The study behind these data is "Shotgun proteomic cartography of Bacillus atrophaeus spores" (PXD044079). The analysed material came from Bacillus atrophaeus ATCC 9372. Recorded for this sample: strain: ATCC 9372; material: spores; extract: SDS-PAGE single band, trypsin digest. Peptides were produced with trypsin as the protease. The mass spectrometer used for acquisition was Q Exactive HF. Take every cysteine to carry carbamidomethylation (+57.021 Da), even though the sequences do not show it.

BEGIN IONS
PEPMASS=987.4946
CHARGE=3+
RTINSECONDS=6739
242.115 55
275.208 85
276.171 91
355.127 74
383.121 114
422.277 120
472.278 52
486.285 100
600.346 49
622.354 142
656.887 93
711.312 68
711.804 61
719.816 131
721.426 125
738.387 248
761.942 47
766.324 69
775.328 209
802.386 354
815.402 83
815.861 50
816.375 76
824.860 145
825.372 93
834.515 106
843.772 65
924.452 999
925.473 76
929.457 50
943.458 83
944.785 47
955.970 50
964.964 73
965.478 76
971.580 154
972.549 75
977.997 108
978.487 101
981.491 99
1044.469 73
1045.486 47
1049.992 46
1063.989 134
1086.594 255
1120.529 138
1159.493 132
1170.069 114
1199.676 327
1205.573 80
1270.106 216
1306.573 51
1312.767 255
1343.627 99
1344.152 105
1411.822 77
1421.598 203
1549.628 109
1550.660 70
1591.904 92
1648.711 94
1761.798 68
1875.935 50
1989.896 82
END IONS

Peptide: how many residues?
Number of residues: 27.

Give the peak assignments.
y2 +KK: 275.208
y3 +F: 422.277
y5 +AE: 622.354
y6 +V: 721.426
y7 +L: 834.515
y8 +H: 971.580
y8^2: 486.285
y9 +D: 1086.594
y10 +I: 1199.676
y10^2: 600.346
y11 +I: 1312.767
y11^2: 656.887
y12 +V: 1411.822
b8: 815.402
b10 +GG: 929.457
b11 +D: 1044.469
b12 +D: 1159.493
b13 +F: 1306.573
b14 +D: 1421.598
b14^2: 711.312
b15 +Q: 1549.628
b15^2: 775.328
b16 +V: 1648.711
b16^2: 824.860
b17 +I: 1761.798
b19 +ID: 1989.896
b20^2 +H: 1063.989
b21^2 +L: 1120.529
b22^2 +V: 1170.069
b23^2 +A: 1205.573
b24^2 +E: 1270.106
b25^2 +F: 1343.627
y13-NH3^2: 761.942
b3-H2O: 242.115
b15-H2O^2: 766.324
b16-H2O^2: 815.861
p-H2O^3: 981.491
internal-FK: 276.171

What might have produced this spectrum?
STAGDNRLGGDDFDQVIIDHLVAEFKK
Reliability: 99%
Runners-up: none found

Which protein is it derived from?
Chaperone protein DnaK (dnaK, A0ABN3ZBE7), residues 190 to 216.

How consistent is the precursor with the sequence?
Using the theoretical m/z of 987.4965, one obtains an error of -1.9 ppm.